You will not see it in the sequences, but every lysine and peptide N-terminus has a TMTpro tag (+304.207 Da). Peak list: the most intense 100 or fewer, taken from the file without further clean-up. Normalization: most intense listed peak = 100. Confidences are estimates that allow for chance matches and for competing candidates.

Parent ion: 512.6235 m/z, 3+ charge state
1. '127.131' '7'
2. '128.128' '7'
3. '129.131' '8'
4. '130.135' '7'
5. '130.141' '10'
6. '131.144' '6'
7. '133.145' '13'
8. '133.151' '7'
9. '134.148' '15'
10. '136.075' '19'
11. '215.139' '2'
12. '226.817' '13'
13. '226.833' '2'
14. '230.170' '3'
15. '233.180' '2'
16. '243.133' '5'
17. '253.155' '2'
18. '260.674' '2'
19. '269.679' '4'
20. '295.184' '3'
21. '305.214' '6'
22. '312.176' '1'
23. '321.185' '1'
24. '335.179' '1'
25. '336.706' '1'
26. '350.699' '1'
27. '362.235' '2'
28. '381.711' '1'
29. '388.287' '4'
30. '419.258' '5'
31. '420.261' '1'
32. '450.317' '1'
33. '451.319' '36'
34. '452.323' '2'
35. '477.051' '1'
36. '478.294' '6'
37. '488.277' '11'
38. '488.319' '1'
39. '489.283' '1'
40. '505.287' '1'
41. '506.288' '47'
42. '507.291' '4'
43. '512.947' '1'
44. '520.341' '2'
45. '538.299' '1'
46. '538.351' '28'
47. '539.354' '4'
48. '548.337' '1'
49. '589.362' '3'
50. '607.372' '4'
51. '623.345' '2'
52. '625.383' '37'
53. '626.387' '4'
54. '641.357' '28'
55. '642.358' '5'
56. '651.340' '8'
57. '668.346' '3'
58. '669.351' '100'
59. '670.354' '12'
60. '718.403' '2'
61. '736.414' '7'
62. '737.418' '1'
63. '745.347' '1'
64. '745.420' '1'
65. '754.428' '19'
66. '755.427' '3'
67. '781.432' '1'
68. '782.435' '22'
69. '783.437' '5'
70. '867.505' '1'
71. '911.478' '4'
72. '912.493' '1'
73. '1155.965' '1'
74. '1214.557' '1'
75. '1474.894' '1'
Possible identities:
1. GGSYLESSK 0.99
Modified residues: only the fixed ones; Monoisotopic mass: 1534.8488 Da; Share of listed intensity explained: 90%; Backbone bonds with an ion: 8 of 8; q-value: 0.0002; Organism: Bdellovibrio bacteriovorus; Order not fixed by the main ion series: none
Ion assignments: 127.131 [reporter ion], 128.128 [reporter ion], 129.131 [reporter ion], 130.135 [reporter ion], 130.141 [reporter ion], 131.144 [reporter ion], 133.145 [reporter ion], 133.151 [reporter ion], 134.148 [reporter ion], 136.075 [imm. Y], 215.139 [LE-CO internal], 243.133 [LE internal], 260.674 [y2-H2O++], 269.679 [y2++], 305.214 [intact tag], 362.235 [b1], 419.258 [b2], 420.261 [b2 13C], 451.319 [y1], 452.323 [y1 13C], 478.294 [a3], 488.277 [b3-H2O], 489.283 [b3-H2O 13C], 506.288 [b3], 507.291 [b3 13C], 520.341 [y2-H2O], 538.351 [y2], 539.354 [y2 13C], 607.372 [y3-H2O], 625.383 [y3], 626.387 [y3 13C], 641.357 [a4], 642.358 [a4 13C], 651.340 [b4-H2O], 669.351 [b4], 670.354 [b4 13C], 736.414 [y4-H2O], 737.418 [y4-H2O 13C], 754.428 [y4], 755.427 [y4 13C], 782.435 [b5], 783.437 [b5 13C], 867.505 [y5], 911.478 [b6]

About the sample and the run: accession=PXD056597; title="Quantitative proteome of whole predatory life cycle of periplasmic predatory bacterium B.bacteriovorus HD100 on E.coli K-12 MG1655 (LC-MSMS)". Origin (species): Bdellovibrio bacteriovorus HD100. Sample conditions: strain: HD100 and K-12 MG1655; material: cell pellet; genotype: wild type; medium: Ca/HEPES buffer. Digest: trypsin. Spectrometer: Orbitrap Fusion Lumos.